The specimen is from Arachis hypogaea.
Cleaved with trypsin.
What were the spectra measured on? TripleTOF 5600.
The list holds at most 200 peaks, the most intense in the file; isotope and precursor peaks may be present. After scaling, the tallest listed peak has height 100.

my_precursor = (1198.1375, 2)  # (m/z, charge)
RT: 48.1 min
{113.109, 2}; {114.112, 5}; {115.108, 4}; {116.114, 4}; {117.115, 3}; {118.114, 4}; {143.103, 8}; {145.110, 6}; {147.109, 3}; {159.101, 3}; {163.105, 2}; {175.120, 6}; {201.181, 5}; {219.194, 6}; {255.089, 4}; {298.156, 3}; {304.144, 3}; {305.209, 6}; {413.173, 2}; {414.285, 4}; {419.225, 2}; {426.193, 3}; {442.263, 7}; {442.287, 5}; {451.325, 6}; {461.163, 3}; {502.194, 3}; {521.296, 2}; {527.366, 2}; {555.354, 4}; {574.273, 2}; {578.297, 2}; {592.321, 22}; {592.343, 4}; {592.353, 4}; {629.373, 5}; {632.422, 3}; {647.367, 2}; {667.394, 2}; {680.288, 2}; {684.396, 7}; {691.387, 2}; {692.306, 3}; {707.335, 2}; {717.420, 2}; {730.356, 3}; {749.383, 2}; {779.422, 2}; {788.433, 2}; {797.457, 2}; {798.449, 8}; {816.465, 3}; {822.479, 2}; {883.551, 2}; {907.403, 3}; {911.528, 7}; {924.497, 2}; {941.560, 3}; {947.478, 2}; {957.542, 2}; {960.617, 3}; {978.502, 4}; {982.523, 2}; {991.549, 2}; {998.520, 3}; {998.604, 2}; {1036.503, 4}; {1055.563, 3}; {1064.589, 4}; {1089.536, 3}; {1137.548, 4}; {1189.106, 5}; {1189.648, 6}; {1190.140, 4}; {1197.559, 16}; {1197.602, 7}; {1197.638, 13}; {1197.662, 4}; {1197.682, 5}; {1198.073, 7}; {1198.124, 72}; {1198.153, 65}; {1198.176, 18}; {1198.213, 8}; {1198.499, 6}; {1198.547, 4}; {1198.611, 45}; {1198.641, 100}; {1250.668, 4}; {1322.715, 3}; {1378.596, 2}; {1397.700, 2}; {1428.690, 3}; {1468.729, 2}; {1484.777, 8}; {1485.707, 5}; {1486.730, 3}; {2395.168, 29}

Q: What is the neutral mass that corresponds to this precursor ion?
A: It comes to 2394.260 Da, via (m/z − 1.00728) × 2.

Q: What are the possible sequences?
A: (itraq8)-HLENISFLTSELDAFQAR
Estimated probability: 99%

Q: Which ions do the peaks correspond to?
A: 175.120: y1 | 592.321: y5 | 707.335: y6 | 1036.503: y9 | 1137.548: y10 | 1397.700: y12 | 442.263: b1 | 555.354: b2 | 684.396: b3 | 798.449: b4 | 911.528: b5 | 788.433: b11++ | 779.422: b11-H2O++ | 527.366: a2 | 1189.106: prec-H2O++ | 1198.124: prec++ | 113.109: reporter | 114.112: reporter | 115.108: reporter | 116.114: reporter | 117.115: reporter | 118.114: reporter

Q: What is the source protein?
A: WIT1/2 N-terminal helical bundle domain-containing protein (Ahy_A03g016214, A0A445E2K3), residues 658 to 675; the same sequence is also encoded elsewhere (other genes: 1).